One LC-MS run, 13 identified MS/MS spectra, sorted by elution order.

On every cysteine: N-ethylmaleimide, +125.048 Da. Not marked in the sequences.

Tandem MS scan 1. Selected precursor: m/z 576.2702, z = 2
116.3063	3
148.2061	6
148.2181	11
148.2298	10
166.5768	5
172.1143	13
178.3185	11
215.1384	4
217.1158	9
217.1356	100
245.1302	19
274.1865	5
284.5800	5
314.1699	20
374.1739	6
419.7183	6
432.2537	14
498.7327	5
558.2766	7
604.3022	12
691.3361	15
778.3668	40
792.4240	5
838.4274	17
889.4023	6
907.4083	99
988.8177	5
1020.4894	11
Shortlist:
* MIESSGDGTVR - confident
Modified residues: none | Error: -2.6 ppm | Order not fixed by the main ion series: G6-D7, G8-T9, V10-R11
Matched peaks:
274.1865 → y2
432.2537 → y4
604.3022 → y6
691.3361 → y7
778.3668 → y8
907.4083 → y9
1020.4894 → y10
245.1302 → b2
374.1739 → b3
889.4023 → y9-18
217.1356 → a2

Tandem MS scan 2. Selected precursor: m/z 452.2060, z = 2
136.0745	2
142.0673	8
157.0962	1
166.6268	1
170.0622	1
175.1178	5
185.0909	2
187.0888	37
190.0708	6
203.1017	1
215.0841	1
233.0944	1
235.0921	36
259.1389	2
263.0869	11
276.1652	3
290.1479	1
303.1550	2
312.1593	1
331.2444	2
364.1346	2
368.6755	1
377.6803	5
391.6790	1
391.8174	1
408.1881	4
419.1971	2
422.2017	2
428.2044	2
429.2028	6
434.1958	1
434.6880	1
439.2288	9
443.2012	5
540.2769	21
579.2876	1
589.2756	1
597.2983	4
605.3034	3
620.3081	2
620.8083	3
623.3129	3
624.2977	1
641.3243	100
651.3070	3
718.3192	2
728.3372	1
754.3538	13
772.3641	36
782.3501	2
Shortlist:
* MMTTYTR - confident
Modified residues: none | Error: -1.7 ppm | Order not fixed by the main ion series: none
Matched peaks:
175.1178 → y1
276.1652 → y2
439.2288 → y3
540.2769 → y4
641.3243 → y5
772.3641 → y6
263.0869 → b2
364.1346 → b3
259.1389 → y2-17
422.2017 → y3-17
623.3129 → y5-18
624.2977 → y5-17
312.1593 → y5-18^2
754.3538 → y6-18
377.6803 → y6-18^2
235.0921 → a2
443.2012 → precursor-18^2
185.0909 → int TT-18
203.1017 → int TT
215.0841 → int MT-18
233.0944 → int MT
136.0745 → Y immonium

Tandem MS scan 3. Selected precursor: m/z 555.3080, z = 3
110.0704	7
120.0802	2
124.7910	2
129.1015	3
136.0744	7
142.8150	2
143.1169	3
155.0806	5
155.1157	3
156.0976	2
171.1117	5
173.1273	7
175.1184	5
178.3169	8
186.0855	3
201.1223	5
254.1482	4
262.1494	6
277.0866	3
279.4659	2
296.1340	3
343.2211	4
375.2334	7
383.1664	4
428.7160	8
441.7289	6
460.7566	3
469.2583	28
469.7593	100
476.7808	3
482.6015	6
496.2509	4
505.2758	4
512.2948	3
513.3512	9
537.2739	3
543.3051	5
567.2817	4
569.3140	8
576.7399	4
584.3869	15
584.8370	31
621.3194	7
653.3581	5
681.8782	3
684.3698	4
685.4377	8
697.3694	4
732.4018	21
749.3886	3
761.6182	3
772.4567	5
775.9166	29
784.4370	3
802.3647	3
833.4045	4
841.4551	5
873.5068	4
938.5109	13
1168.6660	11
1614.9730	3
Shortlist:
* LSTGHPPTTSTAIRPK - confident
Modified residues: none | Error: -1.9 ppm | Order not fixed by the main ion series: G4-H5, P6-T8, T9-S10, I13-K16
Matched peaks:
513.3512 → y4
584.3869 → y5
685.4377 → y6
343.2211 → y6^2
873.5068 → y8
1168.6660 → y11
584.8370 → y11^2
681.8782 → y13^2
732.4018 → y14^2
775.9166 → y15^2
201.1223 → b2
496.2509 → b5
129.1015 → y1-18
567.2817 → b12-18^2
173.1273 → a2
296.1340 → int TGH
383.1664 → int STGH
110.0704 → H immonium

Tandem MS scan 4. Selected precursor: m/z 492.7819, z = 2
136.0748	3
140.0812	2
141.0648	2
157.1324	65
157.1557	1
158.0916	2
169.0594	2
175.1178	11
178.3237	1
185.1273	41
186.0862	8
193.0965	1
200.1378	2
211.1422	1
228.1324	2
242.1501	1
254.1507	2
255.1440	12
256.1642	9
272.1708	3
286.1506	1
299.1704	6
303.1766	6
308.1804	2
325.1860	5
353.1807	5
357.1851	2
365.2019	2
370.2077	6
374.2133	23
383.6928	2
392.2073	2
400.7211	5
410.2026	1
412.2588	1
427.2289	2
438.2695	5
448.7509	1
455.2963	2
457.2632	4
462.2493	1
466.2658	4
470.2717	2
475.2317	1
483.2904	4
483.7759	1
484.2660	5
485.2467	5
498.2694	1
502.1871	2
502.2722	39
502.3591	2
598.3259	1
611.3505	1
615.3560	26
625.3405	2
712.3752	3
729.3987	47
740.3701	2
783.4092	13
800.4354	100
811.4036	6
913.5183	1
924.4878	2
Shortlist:
* ALANLQAQR - confident
Modified residues: none | Error: -2.0 ppm | Order not fixed by the main ion series: none
Matched peaks:
175.1178 → y1
303.1766 → y2
374.2133 → y3
502.2722 → y4
615.3560 → y5
308.1804 → y5^2
729.3987 → y6
365.2019 → y6^2
800.4354 → y7
400.7211 → y7^2
913.5183 → y8
457.2632 → y8^2
185.1273 → b2
256.1642 → b3
370.2077 → b4
483.2904 → b5
611.3505 → b6
158.0916 → y1-17
286.1506 → y2-17
357.1851 → y3-17
485.2467 → y4-17
598.3259 → y5-17
712.3752 → y6-17
783.4092 → y7-17
392.2073 → y7-17^2
448.7509 → y8-17^2
353.1807 → b4-17
466.2658 → b5-17
157.1324 → a2
455.2963 → a5
483.7759 → precursor-18^2
484.2660 → precursor-17^2
186.0862 → int AN
200.1378 → int NL-28
228.1324 → int NL
242.1501 → int LQ
299.1704 → int LAN
427.2289 → int ANLQ

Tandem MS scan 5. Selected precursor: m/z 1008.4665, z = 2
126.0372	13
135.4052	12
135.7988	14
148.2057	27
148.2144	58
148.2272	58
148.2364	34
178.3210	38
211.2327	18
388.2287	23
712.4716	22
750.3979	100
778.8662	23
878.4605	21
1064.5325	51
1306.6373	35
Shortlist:
* SASVDSYGGQWQPQHAAAR - fairly confident
Modified residues: none | Error: -3.0 ppm | Order not fixed by the main ion series: S1-D5, S6-Y7, G8-Q10, P13-H15, A16-R19
Matched peaks:
388.2287 → y4
750.3979 → y7
878.4605 → y8
1064.5325 → y9
1306.6373 → y12
778.8662 → y14^2

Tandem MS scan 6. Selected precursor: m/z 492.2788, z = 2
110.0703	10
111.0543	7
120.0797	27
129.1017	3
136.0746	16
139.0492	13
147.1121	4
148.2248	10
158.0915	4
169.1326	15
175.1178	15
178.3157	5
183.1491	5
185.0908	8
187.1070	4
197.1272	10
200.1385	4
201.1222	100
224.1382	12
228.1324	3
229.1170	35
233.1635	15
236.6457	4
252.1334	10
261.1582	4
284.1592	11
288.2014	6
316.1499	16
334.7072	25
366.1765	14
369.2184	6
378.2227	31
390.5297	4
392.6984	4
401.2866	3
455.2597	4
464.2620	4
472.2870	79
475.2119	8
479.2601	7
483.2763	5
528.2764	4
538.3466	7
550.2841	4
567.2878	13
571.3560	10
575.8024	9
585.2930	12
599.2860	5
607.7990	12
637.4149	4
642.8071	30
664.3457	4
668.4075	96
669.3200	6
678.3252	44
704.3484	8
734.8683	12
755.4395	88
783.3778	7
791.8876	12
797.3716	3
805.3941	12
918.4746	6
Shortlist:
* DISPVPSIR - confident
Modified residues: none | Error: -1.7 ppm | Order not fixed by the main ion series: D1-I2, P6-S7
Matched peaks:
175.1178 → y1
288.2014 → y2
472.2870 → y4
236.6457 → y4^2
571.3560 → y5
668.4075 → y6
334.7072 → y6^2
755.4395 → y7
378.2227 → y7^2
229.1170 → b2
316.1499 → b3
158.0915 → y1-17
455.2597 → y4-17
228.1324 → y4-17^2
369.2184 → y7-18^2
201.1222 → a2
483.2763 → precursor-18^2
169.1326 → int PV-28
185.0908 → int SP
197.1272 → int PV
284.1592 → int SPV

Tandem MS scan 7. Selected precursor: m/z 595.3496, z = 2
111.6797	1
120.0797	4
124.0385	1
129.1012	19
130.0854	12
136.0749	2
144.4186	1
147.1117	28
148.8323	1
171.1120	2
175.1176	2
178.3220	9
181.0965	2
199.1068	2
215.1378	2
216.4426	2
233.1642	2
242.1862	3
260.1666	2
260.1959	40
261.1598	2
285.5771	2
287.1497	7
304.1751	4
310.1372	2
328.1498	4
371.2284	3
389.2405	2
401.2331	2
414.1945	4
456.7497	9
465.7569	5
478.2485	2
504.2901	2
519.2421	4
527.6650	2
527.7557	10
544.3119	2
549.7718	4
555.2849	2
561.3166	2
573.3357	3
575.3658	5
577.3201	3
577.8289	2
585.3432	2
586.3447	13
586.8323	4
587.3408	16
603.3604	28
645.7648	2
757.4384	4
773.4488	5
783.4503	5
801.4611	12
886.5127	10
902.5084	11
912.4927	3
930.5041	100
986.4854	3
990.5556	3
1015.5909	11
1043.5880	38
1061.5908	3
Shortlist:
* FRLSVPTELK - confident
Modified residues: none | Error: -1.7 ppm | Order not fixed by the main ion series: F1-R2, P6-T7
Matched peaks:
147.1117 → y1
260.1959 → y2
389.2405 → y3
587.3408 → y5
773.4488 → y7
886.5127 → y8
304.1751 → b2
504.2901 → b4
603.3604 → b5
801.4611 → b7
401.2331 → b7^2
930.5041 → b8
465.7569 → b8^2
1043.5880 → b9
129.1012 → y1-18
130.0854 → y1-17
242.1862 → y2-18
371.2284 → y3-18
287.1497 → b2-17
585.3432 → b5-18
783.4503 → b7-18
912.4927 → b8-18
456.7497 → b8-18^2
575.3658 → a5
902.5084 → a8
1015.5909 → a9
586.3447 → precursor-18^2
586.8323 → precursor-17^2
171.1120 → int PT-28
181.0965 → int PT-18
199.1068 → int PT
310.1372 → int PTE-18
328.1498 → int PTE
120.0797 → F immonium

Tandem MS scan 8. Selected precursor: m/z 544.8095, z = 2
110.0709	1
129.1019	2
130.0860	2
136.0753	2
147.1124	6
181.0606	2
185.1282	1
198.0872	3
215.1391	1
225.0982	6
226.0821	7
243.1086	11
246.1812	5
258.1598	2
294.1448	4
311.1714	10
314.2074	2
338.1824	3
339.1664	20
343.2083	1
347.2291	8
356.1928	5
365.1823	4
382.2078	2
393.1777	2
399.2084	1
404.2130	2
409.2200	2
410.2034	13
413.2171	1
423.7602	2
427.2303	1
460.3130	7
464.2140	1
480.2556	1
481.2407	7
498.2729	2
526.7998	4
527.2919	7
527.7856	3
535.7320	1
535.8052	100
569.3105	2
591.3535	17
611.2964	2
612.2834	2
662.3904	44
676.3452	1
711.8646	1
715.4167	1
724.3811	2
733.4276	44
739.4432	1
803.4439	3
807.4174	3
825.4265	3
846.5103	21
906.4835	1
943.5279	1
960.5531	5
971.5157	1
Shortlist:
* QNLAAMLTVK - confident
Modified residues: none | Error: -1.4 ppm | Order not fixed by the main ion series: none
Matched peaks:
147.1124 → y1
246.1812 → y2
347.2291 → y3
460.3130 → y4
591.3535 → y5
662.3904 → y6
733.4276 → y7
846.5103 → y8
423.7602 → y8^2
960.5531 → y9
243.1086 → b2
356.1928 → b3
427.2303 → b4
129.1019 → y1-18
130.0860 → y1-17
715.4167 → y7-18
943.5279 → y9-17
225.0982 → b2-18
226.0821 → b2-17
338.1824 → b3-18
339.1664 → b3-17
409.2200 → b4-18
410.2034 → b4-17
480.2556 → b5-18
481.2407 → b5-17
611.2964 → b6-18
612.2834 → b6-17
724.3811 → b7-18
825.4265 → b8-18
535.8052 → precursor-18^2
185.1282 → int LA
215.1391 → int LT
314.2074 → int LTV

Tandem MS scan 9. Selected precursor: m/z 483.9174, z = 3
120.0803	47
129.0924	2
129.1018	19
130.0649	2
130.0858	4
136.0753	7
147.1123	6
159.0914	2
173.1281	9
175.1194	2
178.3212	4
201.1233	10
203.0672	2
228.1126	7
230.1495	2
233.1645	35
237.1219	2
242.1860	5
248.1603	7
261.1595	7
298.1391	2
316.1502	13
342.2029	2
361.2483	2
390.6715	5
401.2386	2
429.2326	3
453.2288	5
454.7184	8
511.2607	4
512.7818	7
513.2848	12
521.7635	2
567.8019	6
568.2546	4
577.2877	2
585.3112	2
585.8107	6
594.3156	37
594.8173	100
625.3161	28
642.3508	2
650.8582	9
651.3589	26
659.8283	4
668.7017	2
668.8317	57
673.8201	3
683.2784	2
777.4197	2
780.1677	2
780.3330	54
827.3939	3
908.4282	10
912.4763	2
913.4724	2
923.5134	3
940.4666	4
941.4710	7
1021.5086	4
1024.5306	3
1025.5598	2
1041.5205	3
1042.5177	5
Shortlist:
* LSDLLKPDDMFR - confident
Modified residues: none | Error: -2.1 ppm | Order not fixed by the main ion series: M10-F11
Matched peaks:
175.1194 → y1
453.2288 → y3
568.2546 → y4
683.2784 → y5
780.3330 → y6
390.6715 → y6^2
908.4282 → y7
454.7184 → y7^2
1021.5086 → y8
511.2607 → y8^2
567.8019 → y9^2
625.3161 → y10^2
668.8317 → y11^2
201.1233 → b2
316.1502 → b3
429.2326 → b4
659.8283 → y11-18^2
298.1391 → b3-18
173.1281 → a2
401.2386 → a4
203.0672 → int SD
242.1860 → int LK
342.2029 → int DLL
120.0803 → F immonium

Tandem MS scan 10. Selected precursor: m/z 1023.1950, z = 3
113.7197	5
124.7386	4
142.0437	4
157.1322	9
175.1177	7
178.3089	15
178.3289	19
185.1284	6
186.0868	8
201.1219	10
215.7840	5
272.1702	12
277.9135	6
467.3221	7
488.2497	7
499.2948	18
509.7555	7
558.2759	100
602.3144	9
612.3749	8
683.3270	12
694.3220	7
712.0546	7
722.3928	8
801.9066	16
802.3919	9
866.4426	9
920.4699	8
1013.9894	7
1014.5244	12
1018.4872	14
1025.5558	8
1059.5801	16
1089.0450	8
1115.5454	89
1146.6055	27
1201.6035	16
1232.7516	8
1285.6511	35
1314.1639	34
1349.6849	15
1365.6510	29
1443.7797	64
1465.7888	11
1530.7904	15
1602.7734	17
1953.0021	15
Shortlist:
* AIGQAGPAPQPHVGALPGYGLPPQVSPYGDR - fairly confident
Modified residues: none | Error: -1.4 ppm | Order not fixed by the main ion series: A1-I2, G3-Q4, G6-A8, P9-Q10, P11-L16, P17-Y19, P23-V25, S26-D30
Matched peaks:
175.1177 → y1
694.3220 → y6
1018.4872 → y9
509.7555 → y9^2
1115.5454 → y10
558.2759 → y10^2
1285.6511 → y12
1602.7734 → y15
801.9066 → y15^2
1089.0450 → y21^2
1201.6035 → y23^2
1314.1639 → y26^2
1349.6849 → y27^2
185.1284 → b2
1465.7888 → b16
920.4699 → b20^2
1953.0021 → b21
1025.5558 → b22^2
157.1322 → a2
186.0868 → int GQ
488.2497 → int PGYGL

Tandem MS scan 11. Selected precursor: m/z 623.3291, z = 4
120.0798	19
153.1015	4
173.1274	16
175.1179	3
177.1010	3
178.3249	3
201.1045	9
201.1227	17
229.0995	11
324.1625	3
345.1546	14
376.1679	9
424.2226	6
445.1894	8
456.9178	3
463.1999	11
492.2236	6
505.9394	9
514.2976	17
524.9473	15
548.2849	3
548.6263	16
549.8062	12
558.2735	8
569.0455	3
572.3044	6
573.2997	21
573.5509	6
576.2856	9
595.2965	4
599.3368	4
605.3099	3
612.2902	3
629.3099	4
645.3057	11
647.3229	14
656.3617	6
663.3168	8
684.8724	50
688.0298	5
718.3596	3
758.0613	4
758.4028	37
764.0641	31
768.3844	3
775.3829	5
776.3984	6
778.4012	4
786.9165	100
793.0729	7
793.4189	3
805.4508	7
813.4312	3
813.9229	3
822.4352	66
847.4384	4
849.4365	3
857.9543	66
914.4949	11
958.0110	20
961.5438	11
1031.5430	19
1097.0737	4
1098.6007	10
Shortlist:
* ISPMFSIAAGFGNVHGVYKPGNVK - confident
Modified residues: none | Error: -0.7 ppm | Order not fixed by the main ion series: G16-V17, Y18-K19, P20-K24
Matched peaks:
514.2976 → y5
805.4508 → y7
961.5438 → y9
1098.6007 → y10
549.8062 → y10^2
599.3368 → y11^2
656.3617 → y12^2
684.8724 → y13^2
456.9178 → y13^3
758.4028 → y14^2
505.9394 → y14^3
786.9165 → y15^2
524.9473 → y15^3
822.4352 → y16^2
548.6263 → y16^3
857.9543 → y17^2
572.3044 → y17^3
914.4949 → y18^2
958.0110 → y19^2
1031.5430 → y20^2
688.0298 → y20^3
1097.0737 → y21^2
764.0641 → y22^3
573.2997 → y22^4
793.0729 → y23^3
201.1227 → b2
576.2856 → b5
663.3168 → b6
776.3984 → b7
847.4384 → b8
778.4012 → y15-17^2
813.9229 → y16-17^2
849.4365 → y17-17^2
558.2735 → b5-18
645.3057 → b6-18
173.1274 → a2
201.1045 → int PM-28
229.0995 → int PM
376.1679 → int PMF
463.1999 → int SPMF
647.3229 → int PMFSIA
120.0798 → F immonium
573.5509 → y22^4 iso1

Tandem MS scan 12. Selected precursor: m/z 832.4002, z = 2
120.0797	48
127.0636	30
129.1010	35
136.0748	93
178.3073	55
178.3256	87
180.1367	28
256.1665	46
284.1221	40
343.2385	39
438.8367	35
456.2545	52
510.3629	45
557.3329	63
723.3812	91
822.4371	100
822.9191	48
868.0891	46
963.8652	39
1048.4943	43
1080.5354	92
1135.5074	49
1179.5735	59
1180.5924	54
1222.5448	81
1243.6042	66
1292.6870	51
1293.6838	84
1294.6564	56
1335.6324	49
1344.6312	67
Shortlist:
* YGVTYEEVGSLFSGR - fairly confident
Modified residues: none | Error: -1.9 ppm | Order not fixed by the main ion series: Y1-V3, G9-R15
Matched peaks:
723.3812 → y7
822.4371 → y8
1080.5354 → y10
1243.6042 → y11
1344.6312 → y12
120.0797 → F immonium
136.0748 → Y immonium

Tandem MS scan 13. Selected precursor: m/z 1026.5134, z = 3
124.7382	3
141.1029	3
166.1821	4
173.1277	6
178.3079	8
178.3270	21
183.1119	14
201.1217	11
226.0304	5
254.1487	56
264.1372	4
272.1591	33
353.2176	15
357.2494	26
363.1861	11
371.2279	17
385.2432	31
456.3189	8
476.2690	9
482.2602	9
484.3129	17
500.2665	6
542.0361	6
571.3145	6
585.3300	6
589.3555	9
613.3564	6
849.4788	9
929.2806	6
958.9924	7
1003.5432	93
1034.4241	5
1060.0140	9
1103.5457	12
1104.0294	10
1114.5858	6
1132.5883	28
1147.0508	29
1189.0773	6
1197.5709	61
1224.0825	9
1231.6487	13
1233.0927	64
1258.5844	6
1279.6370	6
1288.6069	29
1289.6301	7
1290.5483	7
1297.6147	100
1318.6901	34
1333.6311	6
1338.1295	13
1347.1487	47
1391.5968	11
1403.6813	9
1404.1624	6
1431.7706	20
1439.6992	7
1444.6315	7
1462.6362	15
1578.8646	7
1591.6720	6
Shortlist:
* LSALVEATSSSDNSHFLSVEPGPYLLSEK - confident
Modified residues: none | Error: -1.9 ppm | Order not fixed by the main ion series: L1-S2, S11-D12, N13-H15, P21-G22, P23-Y24, S27-K29
Matched peaks:
363.1861 → y3
476.2690 → y4
589.3555 → y5
849.4788 → y7
1003.5432 → y9
1132.5883 → y10
1231.6487 → y11
1318.6901 → y12
1431.7706 → y13
1578.8646 → y14
958.9924 → y17^2
1060.0140 → y19^2
1103.5457 → y20^2
1147.0508 → y21^2
1197.5709 → y22^2
1233.0927 → y23^2
1297.6147 → y24^2
1347.1487 → y25^2
1403.6813 → y26^2
201.1217 → b2
272.1591 → b3
385.2432 → b4
484.3129 → b5
613.3564 → b6
1114.5858 → y10-18
1189.0773 → y22-17^2
1224.0825 → y23-18^2
1288.6069 → y24-18^2
1338.1295 → y25-18^2
183.1119 → b2-18
254.1487 → b3-18
1258.5844 → b13-17
173.1277 → a2
357.2494 → a4
456.3189 → a5
371.2279 → int SALV

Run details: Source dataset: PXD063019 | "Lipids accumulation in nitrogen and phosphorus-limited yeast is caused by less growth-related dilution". Species listed for the study: Yarrowia lipolytica and Rhodotorula toruloides. Sample details: strain: IFO0880; material: cells; method: label-free data-dependent acquisition, Orbitrap Fusion Lumos. Digestion: trypsin. The data were collected using HCD fragmentation.